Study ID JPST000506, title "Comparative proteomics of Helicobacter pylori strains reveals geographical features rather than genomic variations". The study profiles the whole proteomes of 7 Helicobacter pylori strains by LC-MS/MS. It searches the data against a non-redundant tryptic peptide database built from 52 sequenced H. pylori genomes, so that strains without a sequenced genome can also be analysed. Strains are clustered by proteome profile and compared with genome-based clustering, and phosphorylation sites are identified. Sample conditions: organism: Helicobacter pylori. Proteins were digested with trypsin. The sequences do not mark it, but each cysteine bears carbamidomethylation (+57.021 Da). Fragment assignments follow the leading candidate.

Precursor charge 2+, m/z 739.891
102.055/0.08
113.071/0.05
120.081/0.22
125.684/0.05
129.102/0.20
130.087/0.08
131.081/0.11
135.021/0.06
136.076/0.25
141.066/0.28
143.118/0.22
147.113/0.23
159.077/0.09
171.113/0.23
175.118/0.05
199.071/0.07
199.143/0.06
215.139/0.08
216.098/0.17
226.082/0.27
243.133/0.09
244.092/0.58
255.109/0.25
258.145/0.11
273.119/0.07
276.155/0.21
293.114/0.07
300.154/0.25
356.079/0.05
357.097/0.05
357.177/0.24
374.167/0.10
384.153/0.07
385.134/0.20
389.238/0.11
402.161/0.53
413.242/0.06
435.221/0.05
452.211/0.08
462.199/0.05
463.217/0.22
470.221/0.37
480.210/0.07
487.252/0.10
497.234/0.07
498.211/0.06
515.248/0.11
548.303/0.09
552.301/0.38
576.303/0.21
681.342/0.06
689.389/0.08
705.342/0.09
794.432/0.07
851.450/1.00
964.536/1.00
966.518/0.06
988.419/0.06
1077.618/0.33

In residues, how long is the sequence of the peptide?
13 amino acid residues.

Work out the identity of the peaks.
147.113 is y1, 276.155 is y2, 389.238 is y3, 552.301 is y4, 681.342 is y5, 794.432 is y6, 851.450 is y7, 964.536 is y8, 1077.618 is y9, 159.077 is b2, 273.119 is b3, 402.161 is b4, 515.248 is b5, 129.102 is y1-H2O, 130.087 is y1-NH3, 258.145 is y2-H2O, 141.066 is b2-H2O, 255.109 is b3-H2O, 384.153 is b4-H2O, 385.134 is b4-NH3, 497.234 is b5-H2O, 131.081 is a2, 374.167 is a4, 487.252 is a5, 143.118 is IG-CO internal, 171.113 is IG internal, 215.139 is EI-CO internal, 216.098 is TN internal, 226.082 is NE-H2O internal, 243.133 is EI internal, 244.092 is NE internal, 293.114 is EY internal, 300.154 is GLE internal, 357.177 is NEI internal, 413.242 is EIIG internal, 463.217 is GLEY internal, 102.055 is Imm-E, 136.076 is Imm-Y

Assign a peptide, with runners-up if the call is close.
1) GTNEIIGLEYIEK, probability 99%

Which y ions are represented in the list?
y1, y2, y3, y4, y5, y6, y7, y8 and y9.

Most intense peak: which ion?
The peak at m/z 851.450 is assigned to y7, which represents the last 7 residues (GLEYIEK), charge 1+.

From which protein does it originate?
Tyrosine--tRNA ligase (tyrS, P56417, Helicobacter pylori), residues 15 to 27.

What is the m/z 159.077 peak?
The peak at m/z 159.077 is b2: the first 2 residues (GT), charge 1+.